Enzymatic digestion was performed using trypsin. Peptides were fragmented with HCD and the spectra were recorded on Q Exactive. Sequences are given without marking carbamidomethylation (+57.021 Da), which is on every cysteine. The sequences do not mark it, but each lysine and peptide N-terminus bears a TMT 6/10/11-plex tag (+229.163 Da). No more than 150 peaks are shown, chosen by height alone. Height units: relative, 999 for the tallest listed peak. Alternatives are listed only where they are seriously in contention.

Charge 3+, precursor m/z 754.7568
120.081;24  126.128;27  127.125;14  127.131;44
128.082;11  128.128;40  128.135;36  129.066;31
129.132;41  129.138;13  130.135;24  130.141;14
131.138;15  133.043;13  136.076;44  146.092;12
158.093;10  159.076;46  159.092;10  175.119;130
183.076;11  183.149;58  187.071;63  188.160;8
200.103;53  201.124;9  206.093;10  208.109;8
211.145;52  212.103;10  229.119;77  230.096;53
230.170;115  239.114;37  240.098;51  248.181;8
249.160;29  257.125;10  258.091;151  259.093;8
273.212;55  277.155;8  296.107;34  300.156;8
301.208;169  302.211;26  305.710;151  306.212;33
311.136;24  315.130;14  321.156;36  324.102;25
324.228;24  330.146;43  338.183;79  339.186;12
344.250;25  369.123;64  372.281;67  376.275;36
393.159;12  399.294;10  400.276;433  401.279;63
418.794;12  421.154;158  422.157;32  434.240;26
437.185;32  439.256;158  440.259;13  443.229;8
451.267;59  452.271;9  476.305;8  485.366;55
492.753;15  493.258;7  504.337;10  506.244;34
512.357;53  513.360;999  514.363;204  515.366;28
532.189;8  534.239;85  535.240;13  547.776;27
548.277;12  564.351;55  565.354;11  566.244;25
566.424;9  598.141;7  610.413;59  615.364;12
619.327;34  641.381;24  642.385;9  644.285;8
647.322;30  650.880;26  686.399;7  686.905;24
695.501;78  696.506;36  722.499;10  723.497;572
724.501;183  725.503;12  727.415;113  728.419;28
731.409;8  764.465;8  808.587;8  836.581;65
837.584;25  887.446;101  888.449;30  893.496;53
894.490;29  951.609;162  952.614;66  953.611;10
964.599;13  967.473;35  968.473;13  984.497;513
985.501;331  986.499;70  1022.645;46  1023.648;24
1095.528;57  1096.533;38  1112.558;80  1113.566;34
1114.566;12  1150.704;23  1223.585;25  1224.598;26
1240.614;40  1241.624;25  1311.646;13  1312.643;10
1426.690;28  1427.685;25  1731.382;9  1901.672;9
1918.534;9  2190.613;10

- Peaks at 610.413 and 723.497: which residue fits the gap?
  The gap comes to 113.084. The residue that fits is leucine or isoleucine (L/I), residue mass 113.084.

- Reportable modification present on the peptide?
  No reportable modification.

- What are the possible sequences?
  * AVLPLLDAQQPCYLLYR [0.99]

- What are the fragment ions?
  y1+ 175.119
y2+ 338.183
y3+ 451.267
y4+ 564.351
y5+ 727.415
y6+ 887.446
y7+ 984.497
y7++ 492.753
y8+ 1112.558
y9+ 1240.614
y10+ 1311.646
y11+ 1426.690
b1+ 301.208
b2+ 400.276
b3+ 513.360
b4+ 610.413
b5+ 723.497
b6+ 836.581
b7+ 951.609
b8+ 1022.645
b9+ 1150.704
y1-NH3+ 158.093
y2-NH3+ 321.156
y3-NH3+ 434.240
y7-NH3+ 967.473
y8-NH3+ 1095.528
y9-NH3+ 1223.585
a1+ 273.212
a2+ 372.281
a3+ 485.366
a5+ 695.501
a6+ 808.587
int(DA-CO) 159.076
int(LP-CO) 183.149
int(DA) 187.071
int(AQ) 200.103
int(LD-CO) 201.124
int(LP) 211.145
int(LD) 229.119
int(PC-CO) 230.096
int(YL-CO) 249.160
int(QQ) 257.125
int(PC) 258.091
int(YL) 277.155
int(CY-CO) 296.107
int(LDA) 300.156
int(DAQ) 315.130
int(CY) 324.102
int(LPL) 324.228
int(PCY) 421.154
int(CYL) 437.185
int(PLLD) 439.256
int(PCYL) 534.239
int(PCYLL) 647.322
imm(C(cam)) 133.043
imm(Y) 136.076
cleaved tag 230.170
reporter 126.128
reporter 127.125
reporter 127.131
reporter 128.128
reporter 128.135
reporter 129.132
reporter 129.138
reporter 130.135
reporter 130.141
reporter 131.138
int(PC) 13C 259.093
b1+ 13C 302.211
y2+ 13C 339.186
b2+ 13C 401.279
int(PCY) 13C 422.157
int(PLLD) 13C 440.259
y3+ 13C 452.271
y7++ 13C 493.258
b3+ 13C 514.363
b3+ 13C2 515.366
int(PCYL) 13C 535.240
y4+ 13C 565.354
a5+ 13C 696.506
b5+ 13C 724.501
b5+ 13C2 725.503
y5+ 13C 728.419
b6+ 13C 837.584
y6+ 13C 888.449
b7+ 13C 952.614
b7+ 13C2 953.611
y7-NH3+ 13C 968.473
y7+ 13C 985.501
y7+ 13C2 986.499
b8+ 13C 1023.648
y8-NH3+ 13C 1096.533
y8+ 13C 1113.566
y8+ 13C2 1114.566
y9-NH3+ 13C 1224.598
y9+ 13C 1241.624
y10+ 13C 1312.643
y11+ 13C 1427.685

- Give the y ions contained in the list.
  y1, y2, y3, y4, y5, y6, y7, y8, y9, y10 and y11.

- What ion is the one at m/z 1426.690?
  m/z 1426.690 = y11+; the last 11 residues (DAQQPCYLLYR), charge 1+.

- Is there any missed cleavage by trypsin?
  No.